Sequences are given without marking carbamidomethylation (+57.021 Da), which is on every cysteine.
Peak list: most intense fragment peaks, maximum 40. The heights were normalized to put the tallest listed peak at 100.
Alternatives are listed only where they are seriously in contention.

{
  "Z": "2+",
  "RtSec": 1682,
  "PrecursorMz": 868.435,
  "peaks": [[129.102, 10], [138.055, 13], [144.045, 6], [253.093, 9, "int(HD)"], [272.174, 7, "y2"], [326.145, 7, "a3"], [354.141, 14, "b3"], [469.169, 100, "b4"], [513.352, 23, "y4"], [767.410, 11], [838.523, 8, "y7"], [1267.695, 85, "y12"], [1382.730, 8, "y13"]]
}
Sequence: (+42.01)-SSHDPSSSAPIDIKPR
Estimated confidence: fairly confident, 90%
PTMs: acetylation on the N-terminus; Calculated mass: 1734.8537 Da; Matched intensity: 86%; Bonds covered: 5 of 15; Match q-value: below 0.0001; Order taken from the database: S1-H3, P5-A9, P10-D12, I13-K14, P15-R16

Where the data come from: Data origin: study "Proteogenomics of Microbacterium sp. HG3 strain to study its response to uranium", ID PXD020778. Species: Microbacterium sp. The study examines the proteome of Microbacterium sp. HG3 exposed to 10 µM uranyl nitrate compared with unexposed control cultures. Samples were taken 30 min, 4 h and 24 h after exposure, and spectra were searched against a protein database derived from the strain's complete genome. The sample: strain: HG3. Proteins were proteolysed with trypsin. Acquired on Q Exactive HF.